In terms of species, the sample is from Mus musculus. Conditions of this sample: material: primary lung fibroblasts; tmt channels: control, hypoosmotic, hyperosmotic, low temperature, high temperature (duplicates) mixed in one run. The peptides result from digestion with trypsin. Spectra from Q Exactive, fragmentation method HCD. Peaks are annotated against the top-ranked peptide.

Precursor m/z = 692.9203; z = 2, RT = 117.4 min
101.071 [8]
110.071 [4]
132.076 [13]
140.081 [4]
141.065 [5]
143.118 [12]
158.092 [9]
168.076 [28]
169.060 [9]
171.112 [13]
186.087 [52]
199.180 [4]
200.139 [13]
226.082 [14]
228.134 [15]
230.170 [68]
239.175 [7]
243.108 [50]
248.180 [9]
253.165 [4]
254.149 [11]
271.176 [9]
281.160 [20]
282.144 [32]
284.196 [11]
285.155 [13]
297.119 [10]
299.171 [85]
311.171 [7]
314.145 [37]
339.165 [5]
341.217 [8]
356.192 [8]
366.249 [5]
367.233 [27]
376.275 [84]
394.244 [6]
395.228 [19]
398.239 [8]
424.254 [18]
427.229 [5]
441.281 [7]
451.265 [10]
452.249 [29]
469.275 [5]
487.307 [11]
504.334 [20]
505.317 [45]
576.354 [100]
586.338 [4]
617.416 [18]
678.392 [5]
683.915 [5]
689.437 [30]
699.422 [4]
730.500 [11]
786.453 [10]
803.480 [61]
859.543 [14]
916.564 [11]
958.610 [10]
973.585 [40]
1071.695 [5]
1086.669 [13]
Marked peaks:
376.275	y1
504.334	y2
617.416	y3
730.500	y4
859.543	y5
958.610	y6
1071.695	y7
243.108	b2
314.145	b3
427.229	b4
487.307	y2-NH3
226.082	b2-NH3
297.119	b3-NH3
683.915	precursor-H2O^2
284.196	int ALV
101.071	Q immonium
230.170	cleaved tag
ID: NQALVELLQK(tmt)
Certainty: 99%
PTMs: a TMT 6/10/11-plex tag on K10 | Error: -2.0 ppm | Share of listed intensity explained: 31% | Bond coverage: 8 of 9 | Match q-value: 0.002 | Observed mass: 1383.826 Da | Order taken from the database: N1-Q2